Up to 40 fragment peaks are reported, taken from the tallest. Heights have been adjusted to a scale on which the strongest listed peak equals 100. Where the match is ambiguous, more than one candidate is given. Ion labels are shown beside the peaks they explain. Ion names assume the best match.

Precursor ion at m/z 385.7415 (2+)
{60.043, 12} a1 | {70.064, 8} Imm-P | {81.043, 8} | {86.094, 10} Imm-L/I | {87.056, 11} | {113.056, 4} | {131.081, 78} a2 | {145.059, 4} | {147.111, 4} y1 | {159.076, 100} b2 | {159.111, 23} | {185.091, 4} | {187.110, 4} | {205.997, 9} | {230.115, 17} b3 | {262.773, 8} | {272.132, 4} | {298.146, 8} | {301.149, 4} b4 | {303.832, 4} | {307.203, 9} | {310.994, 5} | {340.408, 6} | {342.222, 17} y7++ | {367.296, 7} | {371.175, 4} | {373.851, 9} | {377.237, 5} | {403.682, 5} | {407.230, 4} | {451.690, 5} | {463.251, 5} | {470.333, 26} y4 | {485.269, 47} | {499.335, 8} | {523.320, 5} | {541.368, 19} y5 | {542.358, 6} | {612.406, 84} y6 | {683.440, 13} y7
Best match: SAAAPLLK
Confidence: confident
PTMs: none
Molecular formula: C35H63N9O10
Calculated mass: 769.4698 Da
Error: -1.7 ppm
Share of listed intensity explained: 64%
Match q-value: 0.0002

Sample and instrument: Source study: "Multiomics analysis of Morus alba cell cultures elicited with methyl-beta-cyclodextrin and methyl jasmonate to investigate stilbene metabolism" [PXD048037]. Sample organism: Morus alba. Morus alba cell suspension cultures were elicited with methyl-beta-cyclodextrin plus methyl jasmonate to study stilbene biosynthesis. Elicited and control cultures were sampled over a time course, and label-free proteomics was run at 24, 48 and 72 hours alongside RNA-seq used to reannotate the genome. Conditions of this sample: material: suspension culture cells; extract: total protein, phenol extraction, tryptic digest. The protein sample was treated with trypsin for digestion. Recorded with CID fragmentation (instrument: 6550 iFunnel Q-TOF LC/MS).